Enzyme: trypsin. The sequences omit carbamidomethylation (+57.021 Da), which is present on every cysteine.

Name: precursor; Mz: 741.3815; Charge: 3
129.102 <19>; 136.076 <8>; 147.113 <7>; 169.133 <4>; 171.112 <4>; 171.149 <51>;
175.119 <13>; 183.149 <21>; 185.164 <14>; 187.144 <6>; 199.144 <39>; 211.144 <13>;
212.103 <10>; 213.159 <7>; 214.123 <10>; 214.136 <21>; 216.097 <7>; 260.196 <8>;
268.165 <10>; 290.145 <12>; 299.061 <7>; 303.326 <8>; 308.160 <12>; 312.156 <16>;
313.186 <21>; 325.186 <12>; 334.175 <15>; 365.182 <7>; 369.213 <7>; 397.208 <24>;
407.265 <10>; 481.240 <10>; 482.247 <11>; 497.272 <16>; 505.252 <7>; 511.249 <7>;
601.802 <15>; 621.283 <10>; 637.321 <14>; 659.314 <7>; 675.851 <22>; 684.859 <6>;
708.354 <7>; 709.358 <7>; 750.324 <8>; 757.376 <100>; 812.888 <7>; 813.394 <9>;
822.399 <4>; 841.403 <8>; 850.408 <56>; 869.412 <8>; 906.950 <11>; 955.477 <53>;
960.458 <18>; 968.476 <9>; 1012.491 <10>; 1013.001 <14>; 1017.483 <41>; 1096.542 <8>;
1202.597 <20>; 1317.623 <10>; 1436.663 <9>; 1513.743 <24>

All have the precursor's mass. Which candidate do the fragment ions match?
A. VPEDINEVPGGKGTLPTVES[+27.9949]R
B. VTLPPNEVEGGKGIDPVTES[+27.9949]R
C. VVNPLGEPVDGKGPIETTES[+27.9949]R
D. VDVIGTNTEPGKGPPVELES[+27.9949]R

Answer C: VVNPLGEPVDGKGPIETTES[+27.9949]R. Matched b and y ions per candidate: 2 for A, 2 for B, 18 for C and 2 for D.

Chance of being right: 0.85
Annotation: 171.112 = LG internal, 171.149 = a2, 175.119 = y1, 183.149 = PL-CO internal, 199.144 = b2, 211.144 = PL internal, 212.103 = NP internal, 268.165 = PLG internal, 290.145 = y2, 312.156 = PVD internal, 313.186 = b3, 325.186 = NPL internal, 397.208 = PLGE internal, 497.272 = PVDGK internal, 601.802 = y11²⁺, 621.283 = y5, 637.321 = y18³⁺, 659.314 = y12²⁺, 708.354 = y20³⁺, 750.324 = y6, 757.376 = y14²⁺, 812.888 = y15-H2O²⁺, 813.394 = y15-H2O²⁺ M+1, 841.403 = y16-H2O²⁺, 850.408 = y16²⁺, 906.950 = y17²⁺, 955.477 = y18²⁺, 960.458 = y8, 1012.491 = y19²⁺, 1013.001 = y19²⁺ M+1, 1017.483 = y9, 1202.597 = y11, 1317.623 = y12, 1513.743 = y14